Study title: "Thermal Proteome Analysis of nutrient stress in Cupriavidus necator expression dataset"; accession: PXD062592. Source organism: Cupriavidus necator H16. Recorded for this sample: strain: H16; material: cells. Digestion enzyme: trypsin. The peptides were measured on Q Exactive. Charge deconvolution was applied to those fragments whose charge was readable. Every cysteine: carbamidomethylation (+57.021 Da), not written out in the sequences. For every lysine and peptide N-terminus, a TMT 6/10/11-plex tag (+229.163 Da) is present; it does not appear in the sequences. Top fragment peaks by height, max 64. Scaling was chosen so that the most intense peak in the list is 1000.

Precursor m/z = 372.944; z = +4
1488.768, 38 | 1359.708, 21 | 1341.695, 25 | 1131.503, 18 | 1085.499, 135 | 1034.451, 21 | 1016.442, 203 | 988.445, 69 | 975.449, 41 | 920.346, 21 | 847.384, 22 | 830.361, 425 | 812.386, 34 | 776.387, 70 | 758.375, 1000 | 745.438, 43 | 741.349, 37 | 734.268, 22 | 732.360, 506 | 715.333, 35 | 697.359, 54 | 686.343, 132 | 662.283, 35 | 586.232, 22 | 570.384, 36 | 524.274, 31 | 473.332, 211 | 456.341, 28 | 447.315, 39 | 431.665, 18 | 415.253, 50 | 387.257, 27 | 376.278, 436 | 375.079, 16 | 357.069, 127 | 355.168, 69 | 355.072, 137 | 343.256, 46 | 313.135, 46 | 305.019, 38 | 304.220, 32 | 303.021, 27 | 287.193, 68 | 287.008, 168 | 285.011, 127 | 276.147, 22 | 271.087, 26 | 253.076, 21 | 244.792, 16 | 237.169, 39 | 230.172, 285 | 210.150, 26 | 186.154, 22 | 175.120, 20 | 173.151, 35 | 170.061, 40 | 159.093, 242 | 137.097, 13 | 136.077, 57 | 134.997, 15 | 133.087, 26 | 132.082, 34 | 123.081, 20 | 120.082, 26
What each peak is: 376.278: y1 +K, 473.332: y2 +P, 237.169: y2^2+, 812.386: y4 +D[Cation:Ca]W, 975.449: y5 +Y, 287.193: b1 +G, 415.253: b2 +Q, 830.361: b5 +VYD[Cation:Ca], 1016.442: b6 +W, 387.257: a2, 988.445: a6, 1488.768: parent, 136.077: immonium Y, 159.093: immonium W, 230.172: cleaved tag
Proposed peptide: GQVYDWPK, carrying a calcium ion in place of two protons (+37.947 Da) at an undetermined site
Probability correct: 0.90
Could also be: none